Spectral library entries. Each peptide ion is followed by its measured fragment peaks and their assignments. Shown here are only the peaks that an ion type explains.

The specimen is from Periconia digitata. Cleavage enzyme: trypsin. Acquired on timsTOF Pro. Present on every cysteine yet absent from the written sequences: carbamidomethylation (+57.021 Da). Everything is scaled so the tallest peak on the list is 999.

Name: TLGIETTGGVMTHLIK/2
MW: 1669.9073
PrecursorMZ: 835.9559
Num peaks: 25
215.1360 17 b2
272.1580 18 b3
357.2450 23 a4
385.2400 26 b4
401.2000 24 int(GIET)
486.2860 21 a5
510.3350 25 y4
514.2910 30 b5
597.3140 18 b6-H2O
611.3840 23 y5
615.3310 21 b6
700.3820 56 y13^2+
716.3830 14 b7
719.8810 14 y14-H2O^2+
742.4210 29 y6
898.5050 53 y8
929.5070 15 b10
955.5350 135 y9
1056.5850 80 y10
1157.6160 116 y11
1286.6689 122 y12
1439.7510 29 y14-NH3
1456.7841 157 y14
1569.8500 12 y15
1670.9041 999 prec
Assignment confidence: very high

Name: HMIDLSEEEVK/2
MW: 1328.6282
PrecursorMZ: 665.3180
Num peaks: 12
364.1760 10 b3-H2O
478.2070 20 b8^2+
610.3010 13 b5
633.3020 21 y5
656.3120 13 prec-H2O^2+
826.3710 47 b7
948.4410 66 y8
955.4160 29 b8
1061.5310 182 y9
1084.4550 57 b9
1192.5811 52 y10
1329.6250 999 prec
Assignment confidence: very high